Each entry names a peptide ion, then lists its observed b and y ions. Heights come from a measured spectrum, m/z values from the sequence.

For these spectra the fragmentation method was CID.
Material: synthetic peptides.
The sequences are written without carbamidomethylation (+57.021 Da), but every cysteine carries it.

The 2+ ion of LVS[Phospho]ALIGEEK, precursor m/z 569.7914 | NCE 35
    213.160:25 "b2"
    276.155:14 "y2"
    288.155:4 "y5^2+"
    380.158:13 "b3"
    405.198:24 "y3"
    451.195:18 "b4"
    462.219:72 "y4"
    463.715:22 "y8^2+"
    513.249:100 "y9^2+"
    575.304:18 "y5"
    677.363:8 "b6"
    688.388:25 "y6"
    734.385:10 "b7"
    759.425:16 "y7"
    863.427:7 "b8"
    926.423:79 "y8"
    992.470:9 "b9"
    1025.491:5 "y9"

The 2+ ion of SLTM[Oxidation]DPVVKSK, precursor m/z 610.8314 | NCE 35
    201.123:3 "b2"
    234.145:6 "y2"
    280.692:2 "y5^2+"
    302.171:5 "b3"
    329.218:1 "y6^2+"
    362.240:12 "y3"
    386.732:1 "y7^2+"
    449.206:1 "b4"
    460.250:8 "y8^2+"
    461.308:11 "y4"
    510.773:73 "y9^2+"
    537.779:17 "b10^2+"
    560.377:7 "y5"
    564.233:37 "b5"
    567.315:10 "y10^2+"
    657.429:100 "y6"
    661.286:5 "b6"
    760.355:8 "b7"
    772.456:17 "y7"
    859.423:16 "b8"
    919.492:11 "y8"
    987.518:3 "b9"
    1020.539:12 "y9"
    1074.550:9 "b10"

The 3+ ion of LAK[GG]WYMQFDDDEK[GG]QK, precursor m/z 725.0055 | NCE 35
    259.158:1 "y3^2+"
    275.171:4 "y2"
    323.680:2 "y4^2+"
    381.193:4 "y5^2+"
    388.708:3 "b5^2+"
    427.266:45 "b3"
    438.707:6 "y6^2+"
    454.228:7 "b6^2+"
    496.220:13 "y7^2+"
    517.309:21 "y3"
    518.258:13 "b7^2+"
    569.754:42 "y8^2+"
    591.792:13 "b8^2+"
    613.346:23 "b4"
    633.784:19 "y9^2+"
    646.352:27 "y4"
    649.305:20 "b9^2+"
    699.304:31 "y10^2+"
    706.819:44 "b10^2+"
    761.379:20 "y5"
    764.332:5 "b11^2+"
    776.409:30 "b5"
    780.835:36 "y11^2+"
    828.854:3 "b12^2+"
    873.875:100 "y12^2+"
    876.406:36 "y6"
    907.449:37 "b6"
    949.923:18 "b13^2+"
    991.433:70 "y7"
    994.944:56 "y13^2+"
    1013.952:27 "b14^2+"
    1030.463:24 "y14^2+"
    1035.508:27 "b7"
    1138.501:50 "y8"
    1182.576:5 "b8"
    1266.560:3 "y9"
    1297.603:3 "b9"
    1397.600:3 "y10"
    1412.630:2 "b10"
    1527.657:1 "b11"
    1560.663:1 "y11"
    1656.700:1 "b12"

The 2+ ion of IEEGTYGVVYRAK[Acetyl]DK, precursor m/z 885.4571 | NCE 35
    262.140:5 "y2"
    372.177:5 "b3"
    429.198:2 "b4"
    432.245:12 "y3"
    461.261:2 "y7^2+"
    503.282:17 "y4"
    510.795:2 "y8^2+"
    530.246:3 "b5"
    539.306:4 "y9^2+"
    620.838:19 "y10^2+"
    634.320:1 "b11^2+"
    659.383:30 "y5"
    669.838:2 "b12^2+"
    671.362:13 "y11^2+"
    693.309:5 "b6"
    699.872:58 "y12^2+"
    750.330:3 "b7"
    754.891:2 "b13^2+"
    764.394:97 "y13^2+"
    812.404:22 "b14^2+"
    822.447:75 "y6"
    828.915:41 "y14^2+"
    849.399:11 "b8"
    921.515:98 "y7"
    948.467:6 "b9"
    1020.584:26 "y8"
    1077.605:100 "y9"
    1111.531:2 "b10"
    1240.668:50 "y10"
    1267.632:26 "b11"
    1338.669:17 "b12"
    1341.716:8 "y11"
    1398.738:12 "y12"
    1508.774:26 "b13"
    1527.780:9 "y13"
    1623.801:26 "b14"

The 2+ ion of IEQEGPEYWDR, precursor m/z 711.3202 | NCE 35
    243.134:9 "b2"
    290.146:12 "y2"
    371.193:15 "b3"
    433.196:3 "y6^2+"
    461.706:4 "y7^2+"
    476.225:42 "y3"
    500.235:23 "b4"
    526.228:2 "y8^2+"
    557.257:13 "b5"
    590.257:78 "y9^2+"
    639.289:30 "y4"
    654.309:6 "b6"
    768.331:3 "y5"
    783.352:8 "b7"
    865.384:62 "y6"
    922.405:100 "y7"
    946.415:11 "b8"
    1051.448:40 "y8"
    1132.495:6 "b9"
    1179.506:21 "y9"
    1247.521:5 "b10"
    1308.549:1 "y10"

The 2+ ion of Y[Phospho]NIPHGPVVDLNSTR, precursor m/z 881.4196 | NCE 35
    276.167:7 "y2"
    358.080:14 "b2"
    363.199:3 "y3"
    452.248:6 "y8^2+"
    471.164:21 "b3"
    477.242:11 "y4"
    479.713:3 "b8^2+"
    500.775:3 "y9^2+"
    529.247:2 "b9^2+"
    568.217:21 "b4"
    586.760:2 "b10^2+"
    590.326:50 "y5"
    597.815:16 "y11^2+"
    643.302:9 "b11^2+"
    646.341:70 "y12^2+"
    700.324:10 "b12^2+"
    702.883:28 "y13^2+"
    705.353:44 "y6"
    743.840:14 "b13^2+"
    759.905:14 "y14^2+"
    762.297:16 "b6"
    794.364:8 "b14^2+"
    804.421:18 "y7"
    859.350:66 "b7"
    903.489:4 "y8"
    958.418:11 "b8"
    1000.542:43 "y9"
    1057.564:100 "y10"
    1172.514:34 "b10"
    1194.623:6 "y11"
    1285.598:22 "b11"
    1291.675:47 "y12"
    1399.641:8 "b12"
    1404.759:1 "y13"
    1486.673:1 "b13"
    1518.802:3 "y14"
    1587.720:10 "b14"

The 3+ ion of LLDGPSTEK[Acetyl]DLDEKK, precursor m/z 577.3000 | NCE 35
    227.175:5 "b2"
    342.202:1 "b3"
    666.338:2 "y11^2+"
    694.849:5 "y12^2+"
    752.362:100 "y13^2+"
    808.904:7 "y14^2+"

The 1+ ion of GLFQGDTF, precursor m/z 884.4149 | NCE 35
    318.181:3 "b3"
    446.240:9 "b4"
    503.261:7 "b5"
    567.241:31 "y5"
    618.288:23 "b6"
    714.309:46 "y6"
    719.336:100 "b7"

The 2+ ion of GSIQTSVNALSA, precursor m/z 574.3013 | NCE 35
    177.087:13 "y2"
    258.145:4 "b3"
    290.171:9 "y3"
    361.208:4 "y4"
    386.203:19 "b4"
    475.251:100 "y5"
    487.251:37 "b5"
    661.352:18 "y7"
    673.352:60 "b7"
    762.399:24 "y8"
    787.394:10 "b8"
    858.432:15 "b9"
    890.458:7 "y9"
    971.516:42 "b10"

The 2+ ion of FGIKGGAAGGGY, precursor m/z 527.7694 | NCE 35
    182.081:39 "y1"
    205.097:12 "b2"
    239.103:46 "y2"
    280.663:6 "b6^2+"
    296.124:19 "y3"
    316.182:6 "b7^2+"
    318.181:16 "b3"
    351.700:4 "b8^2+"
    353.146:42 "y4"
    369.182:10 "y9^2+"
    380.211:12 "b9^2+"
    408.722:25 "b10^2+"
    424.183:44 "y5"
    425.725:45 "y10^2+"
    437.233:30 "b11^2+"
    446.276:24 "b4"
    454.235:16 "y11^2+"
    495.220:19 "y6"
    503.298:18 "b5"
    552.241:15 "y7"
    560.319:6 "b6"
    609.263:60 "y8"
    631.356:55 "b7"
    702.393:100 "b8"
    737.358:68 "y9"
    759.415:47 "b9"
    816.436:86 "b10"
    850.442:27 "y10"
    873.458:96 "b11"
    907.463:13 "y11"

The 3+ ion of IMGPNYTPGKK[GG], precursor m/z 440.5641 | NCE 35
    245.132:15 "b2"
    261.156:3 "y1"
    272.166:47 "y4^2+"
    302.153:2 "b3"
    322.690:8 "y5^2+"
    389.251:74 "y2"
    404.222:2 "y6^2+"
    446.272:3 "y3"
    509.769:5 "y8^2+"
    513.249:7 "b5"
    530.268:16 "b10^2+"
    538.280:44 "y9^2+"
    543.325:100 "y4"
    603.800:27 "y10^2+"
    644.373:4 "y5"
    676.312:27 "b6"
    777.360:8 "b7"